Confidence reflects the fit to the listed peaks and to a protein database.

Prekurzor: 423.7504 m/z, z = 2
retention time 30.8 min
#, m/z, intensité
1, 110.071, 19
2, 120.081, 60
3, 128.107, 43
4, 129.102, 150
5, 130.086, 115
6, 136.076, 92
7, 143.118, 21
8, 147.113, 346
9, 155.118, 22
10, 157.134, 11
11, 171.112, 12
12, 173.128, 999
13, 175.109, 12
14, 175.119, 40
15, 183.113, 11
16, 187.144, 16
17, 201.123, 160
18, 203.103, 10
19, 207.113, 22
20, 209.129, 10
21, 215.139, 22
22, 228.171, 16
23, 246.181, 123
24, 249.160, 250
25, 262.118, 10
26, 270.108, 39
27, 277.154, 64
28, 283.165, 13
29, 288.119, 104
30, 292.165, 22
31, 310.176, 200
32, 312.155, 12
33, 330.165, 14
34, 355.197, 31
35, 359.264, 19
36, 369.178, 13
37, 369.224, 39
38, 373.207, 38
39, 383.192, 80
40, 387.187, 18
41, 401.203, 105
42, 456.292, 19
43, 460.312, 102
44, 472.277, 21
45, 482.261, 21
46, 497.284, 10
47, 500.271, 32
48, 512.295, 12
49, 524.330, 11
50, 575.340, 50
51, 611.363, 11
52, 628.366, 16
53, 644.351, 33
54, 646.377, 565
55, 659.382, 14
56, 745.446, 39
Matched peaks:
- 129.10: y1-H2O
- 130.09: y1-NH3
- 143.12: VA-CO internal
- 147.11: y1
- 171.11: VA internal
- 173.13: a2
- 183.11: b2-H2O
- 187.14: TI-CO internal
- 201.12: b2
- 215.14: TI internal
- 228.17: y2-H2O
- 246.18: y2
- 270.11: ADT-H2O internal
- 288.12: ADT internal
- 312.16: DTI-H2O internal
- 330.17: DTI internal
- 359.26: y3
- 369.18: b4-H2O
- 387.19: b4
- 401.20: ADTI internal
- 460.31: y4
- 575.34: y5
- 628.37: y6-H2O
- 646.38: y6
- 745.45: y7
Assignment: TVADTIVK (firm)
PTMs: none
Molecular formula: C37H67N9O13
Calculated mass: 845.4858 Da
Matched intensity: 71%
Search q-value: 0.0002
From protein: GDP-L-fucose synthase (A0A0F7SQF7)
Protein positions: 256-263
Stretches of unproven order: none

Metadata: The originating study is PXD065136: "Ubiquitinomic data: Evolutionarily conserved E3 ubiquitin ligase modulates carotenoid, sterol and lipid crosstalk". Sampled organism(s): Phaffia rhodozyma. The enzyme used for digestion was trypsin. The measurements used Q Exactive HF-X as the mass spectrometer and HCD for fragmentation.